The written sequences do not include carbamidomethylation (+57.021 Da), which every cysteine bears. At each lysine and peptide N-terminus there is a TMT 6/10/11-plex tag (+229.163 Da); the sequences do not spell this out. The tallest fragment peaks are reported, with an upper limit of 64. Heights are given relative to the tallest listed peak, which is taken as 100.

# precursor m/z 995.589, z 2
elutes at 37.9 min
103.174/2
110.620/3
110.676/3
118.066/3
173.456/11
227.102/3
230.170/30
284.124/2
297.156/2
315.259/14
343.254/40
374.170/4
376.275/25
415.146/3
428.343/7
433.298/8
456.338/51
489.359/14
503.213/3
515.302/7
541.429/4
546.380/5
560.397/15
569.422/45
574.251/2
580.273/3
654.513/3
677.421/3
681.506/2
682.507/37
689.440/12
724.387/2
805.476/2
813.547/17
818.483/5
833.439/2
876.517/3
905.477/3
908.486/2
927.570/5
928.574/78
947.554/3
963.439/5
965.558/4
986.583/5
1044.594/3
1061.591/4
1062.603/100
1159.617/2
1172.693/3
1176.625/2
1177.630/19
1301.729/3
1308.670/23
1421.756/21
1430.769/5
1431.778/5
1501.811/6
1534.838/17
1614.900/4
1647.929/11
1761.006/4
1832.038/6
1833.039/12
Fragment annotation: 230.170 [tag ion] | 315.259 [a1] | 343.254 [b1] | 374.170 [internal-PFE] | 376.275 [y1] | 428.343 [a2] | 456.338 [b2] | 489.359 [y2] | 503.213 [internal-PFEE] | 541.429 [a3] | 560.397 [y3] | 569.422 [b3] | 574.251 [internal-PFEEA] | 654.513 [a4] | 682.507 [b4] | 689.440 [y4] | 813.547 [b5] | 818.483 [y5] | 928.574 [b6] | 965.558 [y6] | 986.583 [p-H2O^2] | 1044.594 [y7-H2O] | 1062.603 [y7] | 1159.617 [y8-H2O] | 1172.693 [b8] | 1177.630 [y8] | 1301.729 [b9] | 1308.670 [y9] | 1421.756 [y10] | 1430.769 [b10] | 1431.778 [b10 13C] | 1501.811 [b11] | 1534.838 [y11] | 1614.900 [b12] | 1647.929 [y12]
ID: LIILMDPFEEALK (firm)
Theoretical neutral mass: 1989.1626 Da; Share of listed intensity explained: 85%; Bonds covered: 12 of 12; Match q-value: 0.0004; Observed mass: 1989.163 Da

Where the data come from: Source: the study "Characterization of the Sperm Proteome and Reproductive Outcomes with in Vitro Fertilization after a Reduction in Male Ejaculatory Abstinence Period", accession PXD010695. Sample source (organism): Homo sapiens. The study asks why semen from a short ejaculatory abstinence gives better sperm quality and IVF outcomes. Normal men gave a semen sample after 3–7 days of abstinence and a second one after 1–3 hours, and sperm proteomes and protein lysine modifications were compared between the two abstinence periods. The sample: material: sperm from semen; clinical group: normal. Enzyme used for proteolysis: trypsin. Recorded with HCD fragmentation (instrument: Orbitrap Fusion).